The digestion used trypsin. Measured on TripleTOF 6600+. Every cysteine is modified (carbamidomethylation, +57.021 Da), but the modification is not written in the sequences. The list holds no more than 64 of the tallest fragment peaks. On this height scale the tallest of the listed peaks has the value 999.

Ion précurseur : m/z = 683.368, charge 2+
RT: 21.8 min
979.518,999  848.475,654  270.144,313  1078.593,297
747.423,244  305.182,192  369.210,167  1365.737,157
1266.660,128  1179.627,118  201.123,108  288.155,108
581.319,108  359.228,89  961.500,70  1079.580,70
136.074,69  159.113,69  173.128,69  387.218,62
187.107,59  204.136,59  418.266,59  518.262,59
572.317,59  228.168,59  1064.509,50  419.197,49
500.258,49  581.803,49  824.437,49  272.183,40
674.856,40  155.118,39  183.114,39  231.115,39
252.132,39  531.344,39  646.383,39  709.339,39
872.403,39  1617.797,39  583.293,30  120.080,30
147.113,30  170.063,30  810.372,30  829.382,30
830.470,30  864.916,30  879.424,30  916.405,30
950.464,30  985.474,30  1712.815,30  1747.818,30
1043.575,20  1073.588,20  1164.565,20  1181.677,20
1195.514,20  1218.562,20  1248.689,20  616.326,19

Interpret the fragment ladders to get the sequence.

Neutral precursor mass: 1364.721 Da, from m/z 683.368 at charge 2+.

y series | from C-terminus | start H2O + H+ (19.018):
y1 147.113: +128.095 = K
y2 204.136: +57.023 = G
y3 305.182: +101.046 = T
y4 418.266: +113.084 = L/I
y5 531.344: +113.078 = L/I
y6 646.383: +115.039 = D
y7 747.423: +101.040 = T
y8 848.475: +101.052 = T
y9 979.518: +131.043 = M
y10 1078.593: +99.075 = V
y11 1179.627: +101.034 = T
y12 1266.660: +87.033 = S
Remaining mass between the last y ion and MH+: 99.07 = V

b series, N-terminal residue first, counted from a proton (1.007):
b2 187.107: +186.100 = possibly S + V (order not shown)
b3 288.155: +101.048 = T
b4 387.218: +99.063 = V
b5 518.262: +131.044 = M

With a calculated mass of 1364.722 Da, VSTVMTTDLITGK is the matched peptide. Caveat: nothing in these steps tells L from I.

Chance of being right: 99%
Marked peaks: 979.518 is y9; 848.475 is y8; 270.144 is b3-H2O; 1078.593 is y10; 747.423 is y7; 305.182 is y3; 369.210 is b4-H2O; 1365.737 is precursor; 1266.660 is y12; 1179.627 is y11; 201.123 is internal-TV; 288.155 is b3; 581.319 is y11-H2O^2; 359.228 is a4; 961.500 is y9-H2O; 159.113 is a2; 173.128 is internal-TV-CO; 387.218 is b4; 187.107 is b2; 204.136 is y2; 418.266 is y4; 518.262 is b5; 419.197 is internal-STVM; 500.258 is b5-H2O; 581.803 is y11-NH3^2; 674.856 is precursor-NH3^2; 183.114 is internal-TV-H2O; 231.115 is internal-VM; 531.344 is y5; 646.383 is y6; 147.113 is y1; 830.470 is y8-H2O